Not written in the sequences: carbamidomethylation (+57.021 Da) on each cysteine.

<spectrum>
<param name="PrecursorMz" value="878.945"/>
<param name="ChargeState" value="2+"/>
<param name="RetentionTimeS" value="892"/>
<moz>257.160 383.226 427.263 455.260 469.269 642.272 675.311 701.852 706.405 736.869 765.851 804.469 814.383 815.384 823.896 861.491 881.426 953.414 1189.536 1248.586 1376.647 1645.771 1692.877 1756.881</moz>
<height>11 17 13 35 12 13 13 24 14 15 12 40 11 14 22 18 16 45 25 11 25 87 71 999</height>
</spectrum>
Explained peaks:
  953.414 y9
  1189.536 y11
  736.869 y14 2+
  455.260 b6
  804.469 b9
  861.491 b10
  427.263 a6
  1756.881 precursor
Interpretation: AGGVAVIHVGAATETEM[Oxidation]K [0.90]
Elemental formula: C74H125N21O26S; Share of listed intensity explained: 76%; From protein: Chaperonin GroEL (groEL, B2UKV8); Precursor neutral mass: 1755.875 Da

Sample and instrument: The material is from Akkermansia muciniphila ATCC BAA-835. Conditions of this sample: strain: ATCC BAA-835; treatment: monoculture; medium: BHI base medium; material: cell pellet; time: 24 h. Cleaved with trypsin. Acquisition was done on timsTOF Pro.